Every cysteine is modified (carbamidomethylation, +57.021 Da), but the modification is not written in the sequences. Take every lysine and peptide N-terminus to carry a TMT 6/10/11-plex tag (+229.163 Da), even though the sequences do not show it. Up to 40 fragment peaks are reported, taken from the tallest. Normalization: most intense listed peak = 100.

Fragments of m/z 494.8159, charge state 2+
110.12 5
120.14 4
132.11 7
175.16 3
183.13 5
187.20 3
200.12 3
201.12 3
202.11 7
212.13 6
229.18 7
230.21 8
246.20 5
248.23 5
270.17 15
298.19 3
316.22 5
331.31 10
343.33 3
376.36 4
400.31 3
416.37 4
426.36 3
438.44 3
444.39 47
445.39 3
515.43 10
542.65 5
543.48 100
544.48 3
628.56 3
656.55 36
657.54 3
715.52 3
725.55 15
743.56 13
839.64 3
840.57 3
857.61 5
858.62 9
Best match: TLVLSNL
Confidence: confident
Formula: C42[13C]4H82N9[15N]O13; Precursor error: +0.5 ppm; Intensity explained: 75%; Cleavages seen: 6 of 6; Protein: Nucleolin (NCL, P19338); Protein's organism: Homo sapiens; Order taken from the database: none
Fragment annotation:
| m/z | ion |
|---|---|
| 543.48 | b(3) |
| 444.39 | b(2) |
| 656.55 | b(4) |
| 725.55 | b(5)-H2O |
| 743.56 | b(5) |
| 331.31 | b(1) |
| 515.43 | a(3) |
| 229.18 | y(2)-NH3 |
| 132.11 | y(1) |
| 857.61 | b(6) |
| 316.22 | y(3)-NH3 |
| 246.20 | y(2) |
| 416.37 | a(2) |
| 544.48 | b(3) 13C |
| 628.56 | a(4) |
| 445.39 | b(2) 13C |
| 840.57 | b(6)-NH3 |
| 657.54 | b(4) 13C |
| 715.52 | a(5) |
| 839.64 | b(6)-H2O |
| 426.36 | b(2)-H2O |

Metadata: The sample derives from Homo sapiens. Digest: trypsin. These are HCD spectra acquired on Orbitrap Fusion. MS2 resolution: low (0.5 m/z tolerance).